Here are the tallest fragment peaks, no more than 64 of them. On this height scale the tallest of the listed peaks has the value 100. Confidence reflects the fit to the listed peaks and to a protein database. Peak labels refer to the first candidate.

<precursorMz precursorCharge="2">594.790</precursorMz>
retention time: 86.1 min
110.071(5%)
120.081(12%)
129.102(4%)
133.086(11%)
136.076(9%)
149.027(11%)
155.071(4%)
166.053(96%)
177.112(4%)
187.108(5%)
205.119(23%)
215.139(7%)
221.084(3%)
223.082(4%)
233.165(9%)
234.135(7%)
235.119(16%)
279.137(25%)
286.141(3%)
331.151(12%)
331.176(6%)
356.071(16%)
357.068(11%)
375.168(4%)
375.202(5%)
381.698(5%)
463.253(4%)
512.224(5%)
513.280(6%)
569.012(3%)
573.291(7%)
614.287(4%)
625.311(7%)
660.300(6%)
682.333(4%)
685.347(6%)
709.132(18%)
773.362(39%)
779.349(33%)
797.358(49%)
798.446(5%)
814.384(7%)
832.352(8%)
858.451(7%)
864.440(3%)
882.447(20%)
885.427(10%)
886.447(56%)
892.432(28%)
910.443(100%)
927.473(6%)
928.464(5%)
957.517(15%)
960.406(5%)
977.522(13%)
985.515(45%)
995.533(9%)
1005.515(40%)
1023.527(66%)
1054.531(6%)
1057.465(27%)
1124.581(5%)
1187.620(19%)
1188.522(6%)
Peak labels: Imm-H (110.071), Imm-Y (136.076), y1 (166.053), y2-CH4SO (215.139), b2 (235.119), y2 (279.137), internal LGD (286.141), b3-H2O (331.151), internal PNY (375.168), b4 (512.224), b5 (625.311), internal PNYLGD (660.300), b6 (682.333), b7-H2O (779.349), b7 (797.358), a8 (882.447), b8-H2O (892.432), b8 (910.443), a9 (995.533), b9-H2O (1005.515), b9 (1023.527)
Likeliest peptide: HPNYLGDLIM(+15.99)
Confidence in the match: high, 99%
Competing matches: none
Chemical formula: C53H81N13O16S; Theoretical neutral mass: 1187.5645 Da; Bond coverage: 7 of 9; Measured neutral mass: 1187.565 Da

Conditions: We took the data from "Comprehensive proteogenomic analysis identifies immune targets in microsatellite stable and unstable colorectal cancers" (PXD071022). The sample under study is from Homo sapiens. Conditions of this sample: material: primary tumor tissue (rectum); clinical group: rectum adenocarcinoma; extract: HLA class I peptides (W6/32 immunoprecipitation). No protease step here; the peptides were measured undigested. Tandem mass spectra were obtained on Orbitrap Ascend.